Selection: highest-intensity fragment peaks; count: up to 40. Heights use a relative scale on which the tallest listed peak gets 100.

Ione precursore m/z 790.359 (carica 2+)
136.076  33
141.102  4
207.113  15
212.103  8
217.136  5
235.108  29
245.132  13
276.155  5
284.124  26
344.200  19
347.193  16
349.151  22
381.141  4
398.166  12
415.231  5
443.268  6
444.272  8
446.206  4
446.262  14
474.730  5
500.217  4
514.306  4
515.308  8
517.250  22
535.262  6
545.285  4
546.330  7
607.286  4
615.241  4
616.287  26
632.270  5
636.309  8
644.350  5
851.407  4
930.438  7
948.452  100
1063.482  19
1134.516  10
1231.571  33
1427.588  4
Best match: YANPADPSQTW[Oxidation]TGR
Conf.: leaning
Neutral mass: 1578.703 Da
Assignments:
535.262	y4
636.309	y5
851.407	y7
948.452	y8
474.730	y8++
1063.482	y9
1134.516	y10
1231.571	y11
616.287	y11++
235.108	b2
349.151	b3
446.206	b4
632.270	b6
517.250	y4-H2O
930.438	y8-H2O
607.286	y11-H2O++
500.217	b5-NH3
615.241	b6-NH3
207.113	a2
212.103	internal NP
284.124	internal PAD
398.166	internal NPAD
136.076	imm(Y)

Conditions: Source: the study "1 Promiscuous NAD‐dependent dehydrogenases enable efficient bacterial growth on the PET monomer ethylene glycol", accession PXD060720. Organism(s): Paracoccus denitrificans SD1. Sample details: material: cells. The proteins underwent trypsin digestion. Spectra were acquired by HCD fragmentation; the instrument was Orbitrap Exploris 480.